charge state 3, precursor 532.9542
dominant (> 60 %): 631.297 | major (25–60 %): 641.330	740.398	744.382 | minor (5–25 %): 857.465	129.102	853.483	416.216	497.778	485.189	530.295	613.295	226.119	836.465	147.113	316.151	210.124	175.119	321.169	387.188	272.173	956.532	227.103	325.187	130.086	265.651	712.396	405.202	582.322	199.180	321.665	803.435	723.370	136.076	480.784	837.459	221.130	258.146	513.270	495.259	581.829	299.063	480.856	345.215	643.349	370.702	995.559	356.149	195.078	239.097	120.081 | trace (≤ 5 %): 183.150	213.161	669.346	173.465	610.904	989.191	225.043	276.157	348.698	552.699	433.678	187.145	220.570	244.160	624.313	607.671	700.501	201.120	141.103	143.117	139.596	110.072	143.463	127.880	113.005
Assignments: 147.113 -> y1 +K; 276.157 -> y2 +E; 405.202 -> y3 +E; 631.297 -> y5 +PE; 316.151 -> y5 2+; 744.382 -> y6 +L; 857.465 -> y7 +L; 956.532 -> y8 +V; 258.146 -> b2 +KE; 416.216 -> b4 +SA; 513.270 -> b5 +P; 641.330 -> b6 +Q; 321.169 -> b6 2+; 740.398 -> b7 +V; 370.702 -> b7 2+; 853.483 -> b8 +L; 129.102 -> y1-H2O; 130.086 -> y1-NH3; 387.188 -> y3-H2O; 582.322 -> y10-H2O 2+; 495.259 -> b5-H2O; 723.370 -> b7-NH3; 213.161 -> int. VL; 226.119 -> int. PQ; 227.103 -> int. PE; 325.187 -> int. PQV; 356.149 -> int. PEE; 485.189 -> int. PEEE
Top hit: KESAPQVLLPEEEK
Confidence: very high
Modified residues: none
Molecular formula: C70H117N17O25
Error: +0.1 ppm
Share of listed intensity explained: 62%
Backbone bonds with an ion: 10 of 13
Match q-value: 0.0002
Measured neutral mass: 1595.841 Da
Order not fixed by the main ion series: K1-E2, S3-A4, P10-E11

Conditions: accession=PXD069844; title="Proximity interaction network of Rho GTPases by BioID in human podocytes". The sample was sourced from Homo sapiens. Experimental condition: material: immortalized podocytes, streptavidin pulldown; treatment: BioID bait Rac1; genotype: nucleotide-free mutant. Cleaved with trypsin. The data come from Orbitrap Fusion.